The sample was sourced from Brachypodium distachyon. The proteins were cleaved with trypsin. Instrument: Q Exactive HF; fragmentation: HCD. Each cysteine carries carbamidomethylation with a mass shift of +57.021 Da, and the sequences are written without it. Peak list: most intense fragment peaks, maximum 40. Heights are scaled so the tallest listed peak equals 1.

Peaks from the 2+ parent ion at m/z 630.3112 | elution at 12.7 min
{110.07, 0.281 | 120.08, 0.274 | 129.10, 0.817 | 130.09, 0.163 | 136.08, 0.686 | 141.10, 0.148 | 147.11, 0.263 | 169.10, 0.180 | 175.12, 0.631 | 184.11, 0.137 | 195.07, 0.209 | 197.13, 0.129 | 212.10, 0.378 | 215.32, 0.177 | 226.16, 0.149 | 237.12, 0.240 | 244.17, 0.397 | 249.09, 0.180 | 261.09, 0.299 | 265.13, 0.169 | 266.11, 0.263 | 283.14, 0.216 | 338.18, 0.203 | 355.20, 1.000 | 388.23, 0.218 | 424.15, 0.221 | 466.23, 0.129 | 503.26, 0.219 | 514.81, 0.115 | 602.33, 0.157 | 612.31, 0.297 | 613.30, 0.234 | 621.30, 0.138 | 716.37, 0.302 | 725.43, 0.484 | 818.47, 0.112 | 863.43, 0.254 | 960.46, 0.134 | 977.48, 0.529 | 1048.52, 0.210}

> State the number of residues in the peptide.
Its length is 11 residues.

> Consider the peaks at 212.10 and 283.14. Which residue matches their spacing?
gap=71.04; residue=alanine (A); residue mass=71.04

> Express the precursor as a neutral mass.
Result 1258.608 Da; calc: (m/z − 1.00728) × 2.

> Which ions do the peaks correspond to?
y(1) 175.12; y(8) 977.48; b(2) 212.10; y(6) 716.37; Imm-F 120.08; b(3)-NH3 266.11; y(7) 863.43; y(4) 503.26; y(3) 388.23; b(3) 283.14; y(9) 1048.52; b(2)-NH3 195.07; b(3)-H2O 265.13; y(5) 602.33; p-H2O++ 621.30; a(2) 184.11; y(8)-NH3 960.46

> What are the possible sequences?
NPANFNVDNVR
Confidence in the match: 0.99